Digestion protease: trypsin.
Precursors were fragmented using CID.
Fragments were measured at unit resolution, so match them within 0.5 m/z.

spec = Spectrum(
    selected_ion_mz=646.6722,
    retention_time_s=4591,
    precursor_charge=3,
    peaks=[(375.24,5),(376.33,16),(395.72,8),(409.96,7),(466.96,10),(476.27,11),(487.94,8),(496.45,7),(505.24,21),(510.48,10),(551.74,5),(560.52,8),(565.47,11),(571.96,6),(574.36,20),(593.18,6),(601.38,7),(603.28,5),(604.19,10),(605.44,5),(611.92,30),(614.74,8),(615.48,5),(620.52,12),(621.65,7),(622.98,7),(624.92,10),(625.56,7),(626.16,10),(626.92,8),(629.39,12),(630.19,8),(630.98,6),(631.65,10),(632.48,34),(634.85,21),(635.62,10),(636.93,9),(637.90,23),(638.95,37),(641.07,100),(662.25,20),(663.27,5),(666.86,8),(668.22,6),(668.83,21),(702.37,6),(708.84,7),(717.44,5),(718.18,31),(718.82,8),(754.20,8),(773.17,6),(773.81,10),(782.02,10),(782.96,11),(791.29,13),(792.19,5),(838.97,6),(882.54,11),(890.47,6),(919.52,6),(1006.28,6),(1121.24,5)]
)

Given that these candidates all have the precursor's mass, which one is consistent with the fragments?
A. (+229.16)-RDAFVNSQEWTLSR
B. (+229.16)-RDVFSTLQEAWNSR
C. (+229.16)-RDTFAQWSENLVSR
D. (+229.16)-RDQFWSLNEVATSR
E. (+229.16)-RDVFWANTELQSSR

A, i.e. (+229.16)-RDAFVNSQEWTLSR. Matched b and y ions: 17 for A, 5 for B, 5 for C, 5 for D and 3 for E.

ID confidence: confident
Labelled peaks:
* 638.95 = b9^2
* 662.25 = y5
* 574.36 = b8^2
* 791.29 = y6
* 565.47 = b8-H2O^2
* 476.27 = y4
* 882.54 = b13^2
* 510.48 = b7^2
* 466.96 = b6^2
* 560.52 = y9^2
* 919.52 = y7
* 702.37 = b4-NH3
* 1006.28 = y8
* 838.97 = b12^2
* 663.27 = y5 iso1
* 375.24 = y3
* 792.19 = y6 iso1